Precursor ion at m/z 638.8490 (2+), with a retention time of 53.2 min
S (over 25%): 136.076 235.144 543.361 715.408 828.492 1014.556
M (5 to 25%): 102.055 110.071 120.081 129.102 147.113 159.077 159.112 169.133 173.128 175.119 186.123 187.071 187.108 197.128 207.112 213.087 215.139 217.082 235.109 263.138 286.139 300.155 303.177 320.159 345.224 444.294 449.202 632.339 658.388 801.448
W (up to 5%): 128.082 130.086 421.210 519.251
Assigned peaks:
ion	m/z
immonium E	102.06
immonium Y	136.08
int. GE-CO	159.08
y1	175.12
int. GE	187.07
a2	235.14
b2	263.14
int. VGE	286.14
int. GEI	300.16
b3	320.16
y3	345.22
a4	421.21
y4	444.29
b4	449.20
y5	543.36
y6	658.39
y7	715.41
y8	828.49
y10	1014.56
Top candidate: YVGEIGDVVVAR
How sure: 99%
Modifications: none | Chemical formula: C57H93N15O18 | Calculated monoisotopic mass: 1275.6823 Da | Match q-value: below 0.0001 | Neutral mass: 1275.683 Da | Order not fixed by the main ion series: Y1-V2, V10-A11

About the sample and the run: Sample: Drosophila melanogaster. The proteins were cleaved with trypsin. Fragment spectra were generated by HCD and measured on Q Exactive.